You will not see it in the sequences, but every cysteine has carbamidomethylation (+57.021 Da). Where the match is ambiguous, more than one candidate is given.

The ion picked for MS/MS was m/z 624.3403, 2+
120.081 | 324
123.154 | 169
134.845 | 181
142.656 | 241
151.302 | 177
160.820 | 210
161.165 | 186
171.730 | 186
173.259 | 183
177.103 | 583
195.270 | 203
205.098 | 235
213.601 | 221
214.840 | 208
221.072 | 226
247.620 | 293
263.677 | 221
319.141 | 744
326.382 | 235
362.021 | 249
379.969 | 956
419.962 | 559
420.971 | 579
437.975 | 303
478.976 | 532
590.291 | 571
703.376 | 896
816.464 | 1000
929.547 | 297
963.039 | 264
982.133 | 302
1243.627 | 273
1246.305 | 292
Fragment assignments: 590.291: y5, 703.376: y6 +L, 816.464: y7 +L, 929.547: y8 +I, 205.098: b2 +GF, 319.141: b3 +N, 177.103: a2, 120.081: F immonium
Peptide call: GFNILLNNQSK (very high, 99%)
Modified residues: none; Chemical formula: C55H90N16O17; Calculated mass: 1246.6670 Da; Mass error: -0.8 ppm; Matched intensity: 38%; Bond coverage: 5 of 10; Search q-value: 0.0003; Protein: Heat shock protein 110, putative (PBANKA_1357200, A0A509APN5); Observed mass: 1246.666 Da; Residues the ladder does not order: G1-F2, N7-K11

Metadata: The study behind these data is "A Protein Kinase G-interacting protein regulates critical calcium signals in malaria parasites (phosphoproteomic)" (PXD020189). Species sampled: Plasmodium berghei ANKA. Experimental condition: strain: ANKA. Proteins were subjected to digestion with trypsin. The instrument used was Orbitrap Fusion Lumos.